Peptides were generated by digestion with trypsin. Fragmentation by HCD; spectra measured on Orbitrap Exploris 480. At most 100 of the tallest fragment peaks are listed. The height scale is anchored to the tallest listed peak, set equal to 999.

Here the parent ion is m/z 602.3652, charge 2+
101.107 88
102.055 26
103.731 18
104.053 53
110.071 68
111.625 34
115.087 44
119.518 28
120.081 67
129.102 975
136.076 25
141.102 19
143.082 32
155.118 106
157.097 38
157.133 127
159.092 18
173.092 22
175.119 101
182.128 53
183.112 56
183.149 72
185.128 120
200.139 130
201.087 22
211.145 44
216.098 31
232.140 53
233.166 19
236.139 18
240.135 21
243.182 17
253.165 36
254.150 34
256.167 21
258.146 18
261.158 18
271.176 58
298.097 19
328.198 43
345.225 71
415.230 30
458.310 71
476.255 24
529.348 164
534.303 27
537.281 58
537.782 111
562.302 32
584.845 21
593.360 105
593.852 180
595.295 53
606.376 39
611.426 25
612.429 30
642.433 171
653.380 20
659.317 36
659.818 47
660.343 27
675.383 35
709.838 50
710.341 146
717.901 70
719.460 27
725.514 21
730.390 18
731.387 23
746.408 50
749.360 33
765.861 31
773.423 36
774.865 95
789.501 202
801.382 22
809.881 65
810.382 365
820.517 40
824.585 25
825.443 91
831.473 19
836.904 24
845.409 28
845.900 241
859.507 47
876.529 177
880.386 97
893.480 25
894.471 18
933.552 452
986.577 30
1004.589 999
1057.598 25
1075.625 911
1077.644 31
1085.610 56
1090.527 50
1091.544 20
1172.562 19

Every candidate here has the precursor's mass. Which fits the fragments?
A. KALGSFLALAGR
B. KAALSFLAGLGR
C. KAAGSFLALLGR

C
b and y ions with a match: 5 for A, 9 for B and 18 for C.

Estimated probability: 99%
Peak identities: a1+ = 101.11, int. AA-CO = 115.09, imm(F) = 120.08, int. AA = 143.08, int. LA-CO = 157.13, y1+ = 175.12, b2-H2O+ = 182.13, b2-NH3+ = 183.11, int. LA = 185.13, b2+ = 200.14, int. AGS = 216.10, y2+ = 232.14, int. FL-CO = 233.17, a3+ = 243.18, b3-H2O+ = 253.17, b3-NH3+ = 254.15, int. FL = 261.16, b3+ = 271.18, b4+ = 328.20, y3+ = 345.23, b5+ = 415.23, y4+ = 458.31, y5+ = 529.35, a6+ = 534.30, b6+ = 562.30, precursor-H2O++ = 593.36, precursor-NH3++ = 593.85, y6+ = 642.43, b7+ = 675.38, y7+ = 789.50, b9+ = 859.51, y8+ = 876.53, y9+ = 933.55, y10-H2O+ = 986.58, y10+ = 1004.59, y11+ = 1075.63